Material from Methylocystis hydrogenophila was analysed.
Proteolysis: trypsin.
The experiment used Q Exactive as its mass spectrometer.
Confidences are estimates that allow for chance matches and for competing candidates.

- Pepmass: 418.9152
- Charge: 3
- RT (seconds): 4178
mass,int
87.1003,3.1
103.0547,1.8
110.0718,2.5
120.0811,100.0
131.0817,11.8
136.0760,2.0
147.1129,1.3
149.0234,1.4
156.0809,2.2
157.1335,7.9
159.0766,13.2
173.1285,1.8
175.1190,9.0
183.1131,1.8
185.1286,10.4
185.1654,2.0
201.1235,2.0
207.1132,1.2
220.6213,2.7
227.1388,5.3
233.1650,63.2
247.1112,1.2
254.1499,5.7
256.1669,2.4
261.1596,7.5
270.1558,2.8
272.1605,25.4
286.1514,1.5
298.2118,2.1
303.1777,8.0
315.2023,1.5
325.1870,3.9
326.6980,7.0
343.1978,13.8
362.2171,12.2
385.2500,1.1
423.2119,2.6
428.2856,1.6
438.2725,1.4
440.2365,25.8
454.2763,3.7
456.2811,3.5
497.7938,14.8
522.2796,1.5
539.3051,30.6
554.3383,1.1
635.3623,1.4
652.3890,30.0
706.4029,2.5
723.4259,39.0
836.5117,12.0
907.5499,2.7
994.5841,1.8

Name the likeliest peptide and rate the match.
1) FISALALVHQR (0.99)

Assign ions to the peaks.
110.0718 [imm. H]; 120.0811 [imm. F]; 131.0817 [internal-SA-28]; 157.1335 [internal-AL-28]; 159.0766 [internal-SA]; 173.1285 [internal-IS-28]; 175.1190 [y(1)]; 183.1131 [internal-IS-18]; 185.1286 [internal-AL]; 201.1235 [internal-IS]; 220.6213 [y(3)^2]; 233.1650 [a(2)]; 254.1499 [internal-ISA-18]; 256.1669 [internal-ALA]; 261.1596 [b(2)]; 270.1558 [y(4)^2]; 272.1605 [internal-ISA]; 286.1514 [y(2)-17]; 298.2118 [internal-LAL]; 303.1777 [y(2)]; 326.6980 [y(5)^2]; 343.1978 [internal-SALA]; 362.2171 [y(6)^2]; 423.2119 [y(3)-17]; 440.2365 [y(3)]; 454.2763 [y(8)^2]; 497.7938 [y(9)^2]; 522.2796 [y(4)-17]; 539.3051 [y(4)]; 554.3383 [y(10)^2]; 635.3623 [y(5)-17]; 652.3890 [y(5)]; 706.4029 [y(6)-17]; 723.4259 [y(6)]; 836.5117 [y(7)]; 907.5499 [y(8)]; 994.5841 [y(9)]